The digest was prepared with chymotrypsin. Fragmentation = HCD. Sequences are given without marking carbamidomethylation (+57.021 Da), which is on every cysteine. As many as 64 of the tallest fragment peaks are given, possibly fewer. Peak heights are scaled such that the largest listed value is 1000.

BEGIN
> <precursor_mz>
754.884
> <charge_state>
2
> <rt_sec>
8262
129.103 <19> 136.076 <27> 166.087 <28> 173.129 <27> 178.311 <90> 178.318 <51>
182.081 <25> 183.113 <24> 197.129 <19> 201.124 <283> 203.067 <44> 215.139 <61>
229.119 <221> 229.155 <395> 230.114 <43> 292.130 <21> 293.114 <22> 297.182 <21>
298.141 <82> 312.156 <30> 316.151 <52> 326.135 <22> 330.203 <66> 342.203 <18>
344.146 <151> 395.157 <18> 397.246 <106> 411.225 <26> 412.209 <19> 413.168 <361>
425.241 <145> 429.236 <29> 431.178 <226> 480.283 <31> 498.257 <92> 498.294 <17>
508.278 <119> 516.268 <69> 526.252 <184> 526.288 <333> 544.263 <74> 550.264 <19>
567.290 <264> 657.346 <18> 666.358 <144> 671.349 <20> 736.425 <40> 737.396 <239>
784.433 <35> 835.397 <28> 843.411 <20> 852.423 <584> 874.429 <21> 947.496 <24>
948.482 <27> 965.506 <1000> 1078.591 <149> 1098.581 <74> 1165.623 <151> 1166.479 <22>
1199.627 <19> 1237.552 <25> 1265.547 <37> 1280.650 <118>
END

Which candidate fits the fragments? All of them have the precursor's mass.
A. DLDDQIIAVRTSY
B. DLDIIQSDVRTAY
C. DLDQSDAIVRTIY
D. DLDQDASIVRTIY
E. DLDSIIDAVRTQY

Answer: E (DLDSIIDAVRTQY). Counting the matched b and y ions gives 6 for A, 5 for B, 5 for C, 5 for D and 17 for E.

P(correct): 99%
Peak labels: 136.08 = imm Y | 182.08 = y1 | 201.12 = a2 | 203.07 = internal-DS | 229.12 = b2 | 230.11 = internal-TQ | 292.13 = y2-H2O | 293.11 = y2-NH3 | 316.15 = a3 | 326.14 = b3-H2O | 342.20 = internal-IID | 344.15 = b3 | 413.17 = b4-H2O | 429.24 = internal-LDSI | 431.18 = b4 | 516.27 = a5 | 526.25 = b5-H2O | 544.26 = b5 | 550.26 = y4-NH3 | 567.29 = y4 | 657.35 = b6 | 666.36 = y5 | 737.40 = y6 | 835.40 = y7-NH3 | 843.41 = b8 | 852.42 = y7 | 947.50 = y8-H2O | 948.48 = y8-NH3 | 965.51 = y8 | 1078.59 = y9 | 1098.58 = b10 | 1165.62 = y10 | 1199.63 = b11 | 1280.65 = y11